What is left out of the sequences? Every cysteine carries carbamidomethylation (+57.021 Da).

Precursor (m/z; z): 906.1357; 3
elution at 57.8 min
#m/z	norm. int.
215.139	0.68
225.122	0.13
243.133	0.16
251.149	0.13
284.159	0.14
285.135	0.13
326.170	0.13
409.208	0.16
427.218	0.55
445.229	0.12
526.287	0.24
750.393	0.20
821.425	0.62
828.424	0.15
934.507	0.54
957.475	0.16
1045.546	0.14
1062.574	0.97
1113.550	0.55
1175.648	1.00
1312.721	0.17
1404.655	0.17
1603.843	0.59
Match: ELTTVFHEGVPGHHLQIAQAVYNR (good, 90%)
Modifications: none | Elemental formula: C122H186N36O35 | Precursor mass error: -1.1 ppm | Intensity explained: 94%
Peaks accounted for:
750.393: y6
821.425: y7
934.507: y8
1062.574: y9
1175.648: y10
1312.721: y11
1603.843: y14
243.133: b2
445.229: b4
828.424: b7
957.475: b8
1113.550: b10
1045.546: y9-NH3
225.122: b2-H2O
326.170: b3-H2O
427.218: b4-H2O
526.287: b5-H2O
215.139: a2
251.149: HL internal
285.135: FH internal

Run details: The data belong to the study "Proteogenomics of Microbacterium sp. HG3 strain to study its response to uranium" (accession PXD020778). Sampled organism(s): Microbacterium sp. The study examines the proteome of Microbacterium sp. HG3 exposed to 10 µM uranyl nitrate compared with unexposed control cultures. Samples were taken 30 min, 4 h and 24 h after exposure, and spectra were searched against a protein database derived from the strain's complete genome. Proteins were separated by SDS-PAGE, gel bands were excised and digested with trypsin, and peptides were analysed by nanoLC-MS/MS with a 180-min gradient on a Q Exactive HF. Experimental condition: strain: HG3. The digestion used trypsin. Acquired on Q Exactive HF.